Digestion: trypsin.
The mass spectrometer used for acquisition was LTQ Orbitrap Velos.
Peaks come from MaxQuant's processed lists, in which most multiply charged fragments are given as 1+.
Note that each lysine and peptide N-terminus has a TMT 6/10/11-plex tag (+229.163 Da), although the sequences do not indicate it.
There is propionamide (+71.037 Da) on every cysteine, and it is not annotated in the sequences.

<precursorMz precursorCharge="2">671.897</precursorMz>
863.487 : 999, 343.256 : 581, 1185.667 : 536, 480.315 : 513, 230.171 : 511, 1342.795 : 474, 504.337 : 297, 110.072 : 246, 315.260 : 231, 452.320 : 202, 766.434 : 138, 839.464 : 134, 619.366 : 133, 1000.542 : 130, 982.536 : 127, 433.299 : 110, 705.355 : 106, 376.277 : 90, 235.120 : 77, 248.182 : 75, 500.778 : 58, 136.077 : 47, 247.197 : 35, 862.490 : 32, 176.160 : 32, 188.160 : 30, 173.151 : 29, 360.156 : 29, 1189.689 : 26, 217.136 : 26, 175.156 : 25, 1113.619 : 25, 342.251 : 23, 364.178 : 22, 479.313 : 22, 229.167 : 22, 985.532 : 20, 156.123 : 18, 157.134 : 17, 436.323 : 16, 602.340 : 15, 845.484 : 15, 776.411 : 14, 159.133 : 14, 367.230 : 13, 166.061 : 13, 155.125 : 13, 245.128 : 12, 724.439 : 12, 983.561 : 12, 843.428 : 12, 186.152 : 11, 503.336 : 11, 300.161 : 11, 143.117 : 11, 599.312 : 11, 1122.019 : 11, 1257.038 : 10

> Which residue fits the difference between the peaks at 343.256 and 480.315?
Between the peaks lies a gap of 137.059, matching histidine (H), for which the residue mass is 137.059.

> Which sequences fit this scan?
LHPFDAGK (99%)

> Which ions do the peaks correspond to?
863.487,y6
343.256,b1
480.315,b2
230.171,cleaved tag
1342.795,precursor
504.337,y3
110.072,immonium H
315.260,a1
452.320,a2
766.434,y5
839.464,b5
619.366,y4
1000.542,y7
982.536,y7-H2O
433.299,y2
376.277,y1
235.120,HP internal
500.778,y7^2+
360.156,PFD internal
217.136,PF-CO internal
602.340,y4-NH3
245.128,PF internal
724.439,b4